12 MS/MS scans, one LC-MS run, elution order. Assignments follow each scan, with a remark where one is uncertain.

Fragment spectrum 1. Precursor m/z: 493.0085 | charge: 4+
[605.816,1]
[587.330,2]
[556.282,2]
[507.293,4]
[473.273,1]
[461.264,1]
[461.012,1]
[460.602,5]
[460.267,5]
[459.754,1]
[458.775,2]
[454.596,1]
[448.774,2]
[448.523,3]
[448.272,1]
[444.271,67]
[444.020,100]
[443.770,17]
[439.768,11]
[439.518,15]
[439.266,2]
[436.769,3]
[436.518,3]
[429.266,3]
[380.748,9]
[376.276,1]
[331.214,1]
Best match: (+229.16)-SNK(+229.16)S(+79.97)SS(+79.97)VREK(+229.16)
Conf.: 0.40
Close rivals: (+229.16)-S(+79.97)NK(+229.16)SSS(+79.97)VREK(+229.16) [0.25]; (+229.16)-SNK(+229.16)S(+79.97)S(+79.97)SVREK(+229.16) [0.15]; (+229.16)-S(+79.97)NK(+229.16)SS(+79.97)SVREK(+229.16) [0.10]
Peaks accounted for for the leading candidate: 331.21 -> y3^2+, 376.28 -> y1, 380.75 -> y4^2+, 429.27 -> b4-H3PO4^2+, 458.78 -> y6-H3PO4^2+, 556.28 -> b6-H3PO4^2+, 605.82 -> b7-H3PO4^2+

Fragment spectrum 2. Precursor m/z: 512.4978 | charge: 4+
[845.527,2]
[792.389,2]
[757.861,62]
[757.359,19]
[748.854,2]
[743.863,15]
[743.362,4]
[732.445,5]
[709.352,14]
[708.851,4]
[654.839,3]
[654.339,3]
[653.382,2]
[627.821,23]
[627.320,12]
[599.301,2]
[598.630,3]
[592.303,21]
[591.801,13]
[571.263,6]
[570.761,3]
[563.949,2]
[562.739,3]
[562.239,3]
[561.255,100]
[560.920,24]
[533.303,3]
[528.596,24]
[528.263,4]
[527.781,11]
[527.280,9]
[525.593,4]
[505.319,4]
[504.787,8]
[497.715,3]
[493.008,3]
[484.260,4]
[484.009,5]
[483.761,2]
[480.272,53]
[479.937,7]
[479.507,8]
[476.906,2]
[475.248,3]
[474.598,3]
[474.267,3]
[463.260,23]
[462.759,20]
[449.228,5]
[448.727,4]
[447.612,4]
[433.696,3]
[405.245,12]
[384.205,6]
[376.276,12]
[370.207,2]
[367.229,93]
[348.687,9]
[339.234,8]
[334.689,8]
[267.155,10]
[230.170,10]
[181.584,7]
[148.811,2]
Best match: (+229.16)-HPS(+79.97)YAEEDRNYK(+229.16)
Conf.: 0.99
Peaks accounted for: 230.17 -> whole tag, 267.16 -> b3-H3PO4^2+, 339.23 -> a1, 348.69 -> b4-H3PO4^2+, 367.23 -> b1, 376.28 -> y1, 384.21 -> b5-H3PO4^2+, 405.25 -> y4^2+, 448.73 -> b6-H3PO4^2+, 462.76 -> y5^2+, 463.26 -> y5^2+ isotope, 497.72 -> b6^2+, 527.28 -> y6^2+, 527.78 -> y6^2+ isotope, 533.30 -> b3-H3PO4, 560.92 -> y11^3+, 562.24 -> b7^2+, 562.74 -> b7^2+ isotope, 570.76 -> b8-H3PO4^2+, 591.80 -> y7^2+, 627.32 -> y8^2+, 653.38 -> y3, 708.85 -> y9^2+, 743.36 -> y10-H3PO4^2+

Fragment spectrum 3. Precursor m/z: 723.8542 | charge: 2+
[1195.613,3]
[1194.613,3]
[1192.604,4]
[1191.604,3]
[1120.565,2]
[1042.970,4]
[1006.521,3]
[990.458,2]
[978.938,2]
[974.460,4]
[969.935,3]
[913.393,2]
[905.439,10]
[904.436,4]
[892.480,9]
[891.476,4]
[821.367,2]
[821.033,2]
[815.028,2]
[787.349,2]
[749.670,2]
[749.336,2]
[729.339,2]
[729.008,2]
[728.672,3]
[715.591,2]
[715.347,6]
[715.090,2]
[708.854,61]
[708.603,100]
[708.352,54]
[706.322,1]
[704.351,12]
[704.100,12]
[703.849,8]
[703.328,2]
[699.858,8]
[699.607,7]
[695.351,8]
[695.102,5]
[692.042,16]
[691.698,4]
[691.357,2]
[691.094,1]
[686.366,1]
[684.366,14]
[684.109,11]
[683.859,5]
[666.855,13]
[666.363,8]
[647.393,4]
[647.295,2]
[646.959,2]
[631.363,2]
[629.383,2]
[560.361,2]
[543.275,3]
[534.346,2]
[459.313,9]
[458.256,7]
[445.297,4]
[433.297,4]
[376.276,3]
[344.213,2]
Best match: (+229.16)-NNPYADS(+79.97)K(+229.16)
Conf.: 0.90
Peaks accounted for: 344.21 -> b1, 376.28 -> y1, 445.30 -> y2-H3PO4, 458.26 -> b2, 543.28 -> y2, 631.36 -> y4-H3PO4, 715.35 -> precursor-NH3^2+, 729.34 -> y4, 891.48 -> y6-H3PO4, 904.44 -> b6

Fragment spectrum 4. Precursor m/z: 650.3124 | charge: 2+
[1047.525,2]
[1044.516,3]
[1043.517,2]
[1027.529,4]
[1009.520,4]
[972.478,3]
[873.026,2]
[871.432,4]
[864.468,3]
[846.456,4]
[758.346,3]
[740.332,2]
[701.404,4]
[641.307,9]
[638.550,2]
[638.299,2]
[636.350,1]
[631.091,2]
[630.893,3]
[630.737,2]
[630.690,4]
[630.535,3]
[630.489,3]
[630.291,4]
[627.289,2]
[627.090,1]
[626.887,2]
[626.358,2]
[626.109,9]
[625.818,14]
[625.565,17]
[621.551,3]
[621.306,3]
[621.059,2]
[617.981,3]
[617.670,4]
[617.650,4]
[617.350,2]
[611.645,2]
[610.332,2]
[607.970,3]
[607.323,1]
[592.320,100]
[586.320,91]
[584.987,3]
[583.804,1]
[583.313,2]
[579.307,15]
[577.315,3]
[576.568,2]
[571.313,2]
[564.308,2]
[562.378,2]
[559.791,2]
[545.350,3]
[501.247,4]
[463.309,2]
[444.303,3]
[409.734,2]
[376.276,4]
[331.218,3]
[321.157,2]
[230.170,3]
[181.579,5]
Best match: (+229.16)-TITSS(+79.97)YYR
Conf.: 0.45
Close rivals: (+229.16)-TITS(+79.97)SYYR [0.45]
Peaks accounted for for the leading candidate: 230.17 -> whole tag, 321.16 -> y2-NH3, 331.22 -> b1, 444.30 -> b2, 501.25 -> y3, 545.35 -> b3, 641.31 -> precursor-H2O^2+, 701.40 -> b5-H3PO4, 758.35 -> y6-H3PO4, 864.47 -> b6-H3PO4, 871.43 -> y7-H3PO4, 1027.53 -> b7-H3PO4

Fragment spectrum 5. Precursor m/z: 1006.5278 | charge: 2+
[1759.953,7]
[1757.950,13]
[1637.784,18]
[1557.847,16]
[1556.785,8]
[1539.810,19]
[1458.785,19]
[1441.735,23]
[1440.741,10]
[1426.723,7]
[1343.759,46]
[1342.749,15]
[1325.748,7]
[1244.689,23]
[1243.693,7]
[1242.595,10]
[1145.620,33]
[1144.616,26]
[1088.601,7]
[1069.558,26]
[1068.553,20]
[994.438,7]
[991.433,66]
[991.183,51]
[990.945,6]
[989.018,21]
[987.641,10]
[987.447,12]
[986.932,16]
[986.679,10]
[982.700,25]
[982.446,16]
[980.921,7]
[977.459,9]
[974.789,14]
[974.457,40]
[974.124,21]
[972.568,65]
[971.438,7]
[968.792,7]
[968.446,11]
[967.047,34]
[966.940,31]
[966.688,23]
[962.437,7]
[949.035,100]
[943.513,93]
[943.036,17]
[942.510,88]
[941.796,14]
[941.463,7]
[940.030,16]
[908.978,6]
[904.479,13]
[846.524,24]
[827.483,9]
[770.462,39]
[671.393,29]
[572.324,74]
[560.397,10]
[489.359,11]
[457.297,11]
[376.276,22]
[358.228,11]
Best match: (+229.16)-QVDVVGDGS(+79.97)GTQALK(+229.16)
Conf.: 0.99
Peaks accounted for: 358.23 -> b1, 376.28 -> y1, 457.30 -> b2, 489.36 -> y2, 560.40 -> y3, 572.32 -> b3, 671.39 -> b4, 770.46 -> b5, 827.48 -> b6, 846.52 -> y6, 942.51 -> b7, 943.51 -> b7 isotope, 972.57 -> y8-H3PO4, 1068.55 -> b9-H3PO4, 1069.56 -> b9-H3PO4 isotope, 1144.62 -> y10-H3PO4, 1145.62 -> y10-H3PO4 isotope, 1242.60 -> y10, 1243.69 -> y11-H3PO4, 1342.75 -> y12-H3PO4, 1440.74 -> y12

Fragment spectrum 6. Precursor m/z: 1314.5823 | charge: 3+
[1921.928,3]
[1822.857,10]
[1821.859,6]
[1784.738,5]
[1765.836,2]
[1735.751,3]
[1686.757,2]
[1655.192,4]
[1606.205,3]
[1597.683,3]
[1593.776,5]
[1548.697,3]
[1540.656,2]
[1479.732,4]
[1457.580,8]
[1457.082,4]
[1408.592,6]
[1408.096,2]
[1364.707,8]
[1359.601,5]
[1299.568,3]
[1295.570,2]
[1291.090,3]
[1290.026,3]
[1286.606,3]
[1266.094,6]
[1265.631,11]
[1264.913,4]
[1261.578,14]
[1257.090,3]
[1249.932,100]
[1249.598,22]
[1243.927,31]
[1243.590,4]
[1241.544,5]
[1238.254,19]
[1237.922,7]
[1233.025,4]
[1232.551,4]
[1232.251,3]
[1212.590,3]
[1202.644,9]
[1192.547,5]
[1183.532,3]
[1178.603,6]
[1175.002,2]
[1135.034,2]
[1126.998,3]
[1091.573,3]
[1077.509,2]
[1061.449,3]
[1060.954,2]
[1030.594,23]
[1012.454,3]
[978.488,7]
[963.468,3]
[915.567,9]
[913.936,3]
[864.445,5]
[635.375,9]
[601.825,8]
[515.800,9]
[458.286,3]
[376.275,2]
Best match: (+229.16)-NVK(+229.16)DDGNNS(+79.97)S(+79.97)ENEVGGNNDVSSLNNDC(+57.02)VK(+229.16)
Conf.: 0.90
Peaks accounted for: 376.28 -> y1, 458.29 -> b4^2+, 515.80 -> b5^2+, 635.38 -> y3, 864.45 -> y5, 915.57 -> b4, 978.49 -> y6, 1030.59 -> b5, 1060.95 -> b14^2+, 1061.45 -> b14^2+ isotope, 1091.57 -> y7, 1175.00 -> b17^2+, 1178.60 -> y8, 1265.63 -> y9, 1364.71 -> y10, 1479.73 -> y11, 1593.78 -> y12, 1821.86 -> y15, 1822.86 -> y15 isotope

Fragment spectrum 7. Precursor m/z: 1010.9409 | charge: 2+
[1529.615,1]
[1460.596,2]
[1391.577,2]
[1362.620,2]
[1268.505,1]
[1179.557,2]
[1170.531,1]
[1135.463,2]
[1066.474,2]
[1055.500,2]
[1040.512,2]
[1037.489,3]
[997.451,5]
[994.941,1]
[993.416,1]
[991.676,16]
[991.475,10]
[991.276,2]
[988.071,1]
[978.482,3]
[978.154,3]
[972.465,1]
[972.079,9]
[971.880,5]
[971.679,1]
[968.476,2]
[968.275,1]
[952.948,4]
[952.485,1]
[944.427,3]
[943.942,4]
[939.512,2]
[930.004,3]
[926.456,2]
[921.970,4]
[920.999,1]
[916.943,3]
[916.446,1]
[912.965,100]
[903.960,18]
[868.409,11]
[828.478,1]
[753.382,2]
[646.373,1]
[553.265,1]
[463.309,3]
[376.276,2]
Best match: (+229.16)-C(+57.02)YSIDES(+79.97)LNS(+79.97)SK(+229.16)
Conf.: 0.98
Peaks accounted for: 376.28 -> y1, 463.31 -> y2, 553.27 -> b2, 646.37 -> y4-H3PO4, 753.38 -> b4, 868.41 -> b5, 926.46 -> y6-H3PO4, 997.45 -> b6, 1055.50 -> y7-H3PO4, 1066.47 -> b7-H3PO4, 1135.46 -> y7-H2O, 1170.53 -> y8-H3PO4, 1179.56 -> b8-H3PO4, 1268.51 -> y8, 1391.58 -> b9, 1460.60 -> b10-H3PO4

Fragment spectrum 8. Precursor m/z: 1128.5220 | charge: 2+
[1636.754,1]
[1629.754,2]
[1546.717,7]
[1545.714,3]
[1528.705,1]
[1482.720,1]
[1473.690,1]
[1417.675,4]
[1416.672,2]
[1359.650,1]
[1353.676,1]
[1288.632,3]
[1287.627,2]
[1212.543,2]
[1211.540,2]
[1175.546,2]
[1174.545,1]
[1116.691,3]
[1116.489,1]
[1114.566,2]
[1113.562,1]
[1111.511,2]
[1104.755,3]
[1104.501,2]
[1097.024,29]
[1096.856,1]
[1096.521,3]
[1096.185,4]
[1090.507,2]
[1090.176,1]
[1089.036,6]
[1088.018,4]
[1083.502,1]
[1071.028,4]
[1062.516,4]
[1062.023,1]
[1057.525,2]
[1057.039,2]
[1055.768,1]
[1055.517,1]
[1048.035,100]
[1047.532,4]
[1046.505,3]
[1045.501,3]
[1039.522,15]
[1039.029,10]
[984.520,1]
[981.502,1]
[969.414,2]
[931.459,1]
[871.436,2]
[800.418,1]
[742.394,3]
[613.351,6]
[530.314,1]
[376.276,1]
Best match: (+229.16)-SNVT(+79.97)EELENMNYM(+15.99)K(+229.16)
Conf.: 0.80
Close rivals: something unlisted [0.20]
Peaks accounted for: 376.28 -> y1, 530.31 -> b3, 613.35 -> b4-H3PO4, 742.39 -> b5-H3PO4, 800.42 -> y4, 871.44 -> b6-H3PO4, 931.46 -> y5, 969.41 -> b6, 981.50 -> y6-CH4SO, 984.52 -> b7-H3PO4, 1045.50 -> y6, 1046.51 -> y6 isotope, 1096.52 -> precursor-CH4SO^2+, 1113.56 -> b8-H3PO4, 1174.55 -> y7, 1175.55 -> y7 isotope, 1211.54 -> b8, 1212.54 -> b8 isotope, 1287.63 -> y8, 1416.67 -> y9, 1545.71 -> y10

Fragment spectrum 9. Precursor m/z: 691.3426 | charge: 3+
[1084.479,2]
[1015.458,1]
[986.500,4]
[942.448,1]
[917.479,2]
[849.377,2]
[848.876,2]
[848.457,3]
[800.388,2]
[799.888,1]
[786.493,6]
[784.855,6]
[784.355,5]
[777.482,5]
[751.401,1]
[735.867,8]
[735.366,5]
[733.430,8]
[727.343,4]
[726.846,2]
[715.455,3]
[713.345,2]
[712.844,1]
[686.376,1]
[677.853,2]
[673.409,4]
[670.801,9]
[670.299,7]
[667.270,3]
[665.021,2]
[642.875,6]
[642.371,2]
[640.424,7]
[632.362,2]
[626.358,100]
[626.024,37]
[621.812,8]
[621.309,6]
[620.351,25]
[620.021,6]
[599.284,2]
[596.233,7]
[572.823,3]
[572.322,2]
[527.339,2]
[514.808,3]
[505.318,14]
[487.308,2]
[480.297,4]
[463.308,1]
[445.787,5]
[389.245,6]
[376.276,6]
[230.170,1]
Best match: (+229.16)-SPILHLS(+79.97)S(+79.97)DLDEK(+229.16)
Conf.: 0.99
Peaks accounted for: 230.17 -> whole tag, 376.28 -> y1, 389.25 -> b5^2+, 445.79 -> b6^2+, 480.30 -> b7-H3PO4^2+, 487.31 -> y2-H2O, 505.32 -> y2, 527.34 -> b3, 599.28 -> y8-H3PO4^2+, 620.35 -> y3, 621.31 -> b9-H3PO4^2+, 621.81 -> b9-H3PO4^2+ isotope, 640.42 -> b4, 670.30 -> b9^2+, 670.80 -> b9^2+ isotope, 677.85 -> b10-H3PO4^2+, 726.85 -> b10^2+, 733.43 -> y4, 735.37 -> b11-H3PO4^2+, 735.87 -> b11-H3PO4^2+ isotope, 777.48 -> b5, 784.36 -> b11^2+, 784.86 -> b11^2+ isotope, 799.89 -> b12-H3PO4^2+, 848.46 -> y5, 848.88 -> b12^2+, 849.38 -> b12^2+ isotope, 917.48 -> y6-H3PO4, 1015.46 -> y6, 1084.48 -> y7-H3PO4

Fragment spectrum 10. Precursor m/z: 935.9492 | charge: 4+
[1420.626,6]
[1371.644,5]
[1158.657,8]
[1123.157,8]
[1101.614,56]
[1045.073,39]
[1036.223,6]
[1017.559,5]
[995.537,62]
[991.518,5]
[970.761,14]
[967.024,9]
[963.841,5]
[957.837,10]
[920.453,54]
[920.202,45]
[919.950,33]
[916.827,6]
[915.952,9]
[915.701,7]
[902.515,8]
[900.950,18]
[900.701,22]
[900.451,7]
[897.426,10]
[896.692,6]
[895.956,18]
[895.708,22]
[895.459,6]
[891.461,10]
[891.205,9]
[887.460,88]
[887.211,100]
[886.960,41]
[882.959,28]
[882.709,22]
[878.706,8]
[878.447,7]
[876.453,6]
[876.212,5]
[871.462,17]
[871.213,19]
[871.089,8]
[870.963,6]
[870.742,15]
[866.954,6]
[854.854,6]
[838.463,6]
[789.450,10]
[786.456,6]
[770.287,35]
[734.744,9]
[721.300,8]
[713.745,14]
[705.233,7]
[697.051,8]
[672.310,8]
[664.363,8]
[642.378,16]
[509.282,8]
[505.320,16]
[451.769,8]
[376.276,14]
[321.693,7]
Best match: (+229.16)-M(+15.99)NT(+79.97)TS(+79.97)EENNILVGENTK(+229.16)VDDIFHEK(+229.16)
Conf.: 0.40
Close rivals: (+229.16)-M(+15.99)NTT(+79.97)S(+79.97)EENNILVGENTK(+229.16)VDDIFHEK(+229.16) [0.35]; (+229.16)-M(+15.99)NT(+79.97)T(+79.97)SEENNILVGENTK(+229.16)VDDIFHEK(+229.16) [0.15]
Peaks accounted for for the leading candidate: 321.69 -> y3^2+, 376.28 -> y1, 451.77 -> y5^2+, 505.32 -> y2, 509.28 -> y6^2+, 642.38 -> y3, 697.05 -> y14^3+, 734.74 -> y15^3+, 789.45 -> y4, 919.95 -> precursor-CH4SO^4+, 920.20 -> precursor-CH4SO^4+ isotope, 920.45 -> precursor-CH4SO^4+ 2nd isotope, 967.02 -> y12^2+, 995.54 -> y13^2+, 1017.56 -> y6, 1045.07 -> y14^2+, 1101.61 -> y15^2+

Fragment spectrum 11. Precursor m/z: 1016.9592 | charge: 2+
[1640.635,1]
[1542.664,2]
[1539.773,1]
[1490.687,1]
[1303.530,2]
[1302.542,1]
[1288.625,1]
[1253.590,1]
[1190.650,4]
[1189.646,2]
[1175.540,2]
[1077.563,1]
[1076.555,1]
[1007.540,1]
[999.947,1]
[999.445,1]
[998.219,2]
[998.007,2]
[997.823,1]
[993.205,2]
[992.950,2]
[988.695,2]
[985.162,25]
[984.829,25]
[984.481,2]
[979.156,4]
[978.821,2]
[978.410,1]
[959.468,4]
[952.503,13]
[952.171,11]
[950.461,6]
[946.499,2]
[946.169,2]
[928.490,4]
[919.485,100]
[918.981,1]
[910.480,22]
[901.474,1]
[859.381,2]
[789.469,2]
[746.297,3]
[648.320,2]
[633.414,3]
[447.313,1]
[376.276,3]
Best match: (+229.16)-S(+79.97)FSDIS(+79.97)NMEGSLK(+229.16)
Conf.: 0.50
Close rivals: (+229.16)-SFS(+79.97)DIS(+79.97)NMEGSLK(+229.16) [0.40]
Peaks accounted for for the leading candidate: 376.28 -> y1, 633.41 -> y4, 648.32 -> b4-H3PO4, 746.30 -> b4, 859.38 -> b5, 1007.54 -> y7, 1076.56 -> y8-H3PO4, 1077.56 -> y8-H3PO4 isotope, 1189.65 -> y9-H3PO4

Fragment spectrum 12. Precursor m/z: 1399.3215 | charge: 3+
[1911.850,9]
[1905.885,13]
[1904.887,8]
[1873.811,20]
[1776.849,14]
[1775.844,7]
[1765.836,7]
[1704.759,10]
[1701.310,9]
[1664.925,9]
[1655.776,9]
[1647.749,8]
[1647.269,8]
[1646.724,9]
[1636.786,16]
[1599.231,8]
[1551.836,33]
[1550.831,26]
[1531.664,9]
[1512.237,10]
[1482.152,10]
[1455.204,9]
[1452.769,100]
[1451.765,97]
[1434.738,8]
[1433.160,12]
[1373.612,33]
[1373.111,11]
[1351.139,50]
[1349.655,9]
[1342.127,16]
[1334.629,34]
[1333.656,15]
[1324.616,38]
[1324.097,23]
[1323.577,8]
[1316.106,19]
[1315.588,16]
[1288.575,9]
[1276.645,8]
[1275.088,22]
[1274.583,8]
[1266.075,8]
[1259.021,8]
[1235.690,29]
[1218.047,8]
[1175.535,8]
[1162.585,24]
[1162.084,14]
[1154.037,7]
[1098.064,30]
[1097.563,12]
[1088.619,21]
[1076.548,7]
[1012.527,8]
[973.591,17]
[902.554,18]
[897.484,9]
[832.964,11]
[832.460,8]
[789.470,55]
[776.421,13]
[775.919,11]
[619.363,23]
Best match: (+42.01)-S(+79.97)TK(+229.16)EETFNNENDIEGNTEEIVDTFDALGLNEK(+229.16)
Conf.: 0.65
Close rivals: (+42.01)-STK(+229.16)EET(+79.97)FNNENDIEGNTEEIVDTFDALGLNEK(+229.16) [0.10]; (+42.01)-ST(+79.97)K(+229.16)EETFNNENDIEGNTEEIVDTFDALGLNEK(+229.16) [0.10]
Peaks accounted for for the leading candidate: 619.36 -> y3, 775.92 -> y12^2+, 776.42 -> y12^2+ isotope, 789.47 -> y5, 832.46 -> y13^2+, 832.96 -> y13^2+ isotope, 902.55 -> y6, 973.59 -> y7, 1076.55 -> b7-H3PO4, 1088.62 -> y8, 1097.56 -> y18^2+, 1098.06 -> y18^2+ isotope, 1162.08 -> y19^2+, 1162.59 -> y19^2+ isotope, 1218.05 -> b19-H3PO4^2+, 1235.69 -> y9, 1274.58 -> b20-H3PO4^2+, 1275.09 -> b20-H3PO4^2+ isotope, 1288.58 -> b8, 1323.58 -> b20^2+, 1373.11 -> b21^2+, 1373.61 -> b21^2+ isotope, 1434.74 -> y11-NH3, 1451.77 -> y11, 1452.77 -> y11 isotope, 1531.66 -> b10, 1550.83 -> y12, 1551.84 -> y12 isotope, 1775.84 -> b13-H3PO4, 1776.85 -> b13-H3PO4 isotope, 1873.81 -> b13, 1904.89 -> b14-H3PO4, 1905.89 -> b14-H3PO4 isotope

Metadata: Species of origin: Plasmodium falciparum 3D7. The study examines the role of the calcium-dependent phosphatase PP7 in asexual blood-stage Plasmodium falciparum using a rapamycin-inducible DiCre gene disruption line. Schizonts from vehicle (DMSO) and rapamycin-treated PP7-HA:loxP parasites (five replicates each) were pooled into one TMT10plex set for phosphoproteomics, so each run mixes both conditions. Recorded for this sample: strain: 3D7 DiCre PP7-HA:loxP; material: schizonts (saponin-lysed parasite pellet); medium: RPMI 1640 with Albumax II in human erythrocytes; extract: SMOAC phosphopeptide enrichment, basic reversed-phase fractionation; tmt channels: vehicle (DMSO) vs rapamycin-induced PP7 disruption, 5 each; fraction: fraction 4. Digestion enzyme: trypsin. Acquired on Orbitrap Eclipse with CID.